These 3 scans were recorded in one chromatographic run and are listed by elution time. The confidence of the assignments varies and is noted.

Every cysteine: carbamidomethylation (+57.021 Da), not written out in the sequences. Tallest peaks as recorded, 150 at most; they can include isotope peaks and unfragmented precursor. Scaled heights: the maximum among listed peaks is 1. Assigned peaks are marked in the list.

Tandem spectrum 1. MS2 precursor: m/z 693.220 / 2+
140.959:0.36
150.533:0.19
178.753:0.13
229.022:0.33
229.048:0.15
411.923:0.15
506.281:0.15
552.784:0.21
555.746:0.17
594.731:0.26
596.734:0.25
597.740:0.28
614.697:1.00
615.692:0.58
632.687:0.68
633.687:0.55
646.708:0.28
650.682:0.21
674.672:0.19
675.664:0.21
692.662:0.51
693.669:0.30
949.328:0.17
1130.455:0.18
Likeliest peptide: no peptide assigned

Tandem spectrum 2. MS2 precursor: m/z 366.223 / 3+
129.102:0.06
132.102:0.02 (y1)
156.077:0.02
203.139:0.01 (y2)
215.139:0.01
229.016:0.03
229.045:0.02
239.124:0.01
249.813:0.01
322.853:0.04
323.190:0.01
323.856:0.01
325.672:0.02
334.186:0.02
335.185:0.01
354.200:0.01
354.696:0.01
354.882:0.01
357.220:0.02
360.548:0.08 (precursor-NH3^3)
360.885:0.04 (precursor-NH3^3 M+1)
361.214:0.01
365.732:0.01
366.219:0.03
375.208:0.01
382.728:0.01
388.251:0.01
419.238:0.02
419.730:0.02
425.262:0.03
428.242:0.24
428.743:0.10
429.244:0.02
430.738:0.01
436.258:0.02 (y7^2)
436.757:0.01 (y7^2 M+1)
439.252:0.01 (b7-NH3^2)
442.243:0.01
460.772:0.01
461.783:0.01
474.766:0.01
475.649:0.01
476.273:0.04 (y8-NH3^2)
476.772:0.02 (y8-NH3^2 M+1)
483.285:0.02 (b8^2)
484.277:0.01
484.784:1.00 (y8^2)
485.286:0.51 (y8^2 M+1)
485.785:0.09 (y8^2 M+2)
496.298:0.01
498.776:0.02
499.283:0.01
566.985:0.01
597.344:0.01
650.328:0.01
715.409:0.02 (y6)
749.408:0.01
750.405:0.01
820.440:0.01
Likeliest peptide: KPRQERVAI
Match confidence: highly likely
Modifications: none
Formula: C47H85N17O13

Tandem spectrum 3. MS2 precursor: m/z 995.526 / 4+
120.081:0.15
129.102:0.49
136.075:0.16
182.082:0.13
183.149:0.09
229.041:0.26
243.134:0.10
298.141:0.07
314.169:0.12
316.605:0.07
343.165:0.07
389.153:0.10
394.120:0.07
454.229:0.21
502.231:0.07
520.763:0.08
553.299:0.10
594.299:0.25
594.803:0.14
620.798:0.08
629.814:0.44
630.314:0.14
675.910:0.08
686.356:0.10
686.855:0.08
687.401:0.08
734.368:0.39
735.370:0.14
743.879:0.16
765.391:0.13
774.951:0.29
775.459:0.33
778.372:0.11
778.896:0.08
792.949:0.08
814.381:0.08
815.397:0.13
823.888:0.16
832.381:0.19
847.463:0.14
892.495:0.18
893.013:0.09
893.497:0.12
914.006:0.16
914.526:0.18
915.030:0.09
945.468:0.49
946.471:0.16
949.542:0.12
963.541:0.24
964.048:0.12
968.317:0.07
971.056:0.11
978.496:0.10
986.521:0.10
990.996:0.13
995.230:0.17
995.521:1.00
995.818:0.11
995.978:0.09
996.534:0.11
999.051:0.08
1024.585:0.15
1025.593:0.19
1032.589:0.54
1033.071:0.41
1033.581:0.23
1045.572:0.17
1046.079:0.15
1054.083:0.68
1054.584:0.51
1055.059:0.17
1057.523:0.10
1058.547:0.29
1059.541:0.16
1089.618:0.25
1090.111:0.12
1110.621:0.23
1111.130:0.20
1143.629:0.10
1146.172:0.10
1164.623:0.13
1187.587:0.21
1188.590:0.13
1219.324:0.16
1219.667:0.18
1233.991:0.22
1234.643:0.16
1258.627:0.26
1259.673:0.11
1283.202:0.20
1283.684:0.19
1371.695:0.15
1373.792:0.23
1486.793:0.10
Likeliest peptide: unassigned

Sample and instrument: Sample origin: Homo sapiens. Protein cleavage by Lys-N. Acquisition details: instrument Orbitrap Eclipse, fragmentation HCD.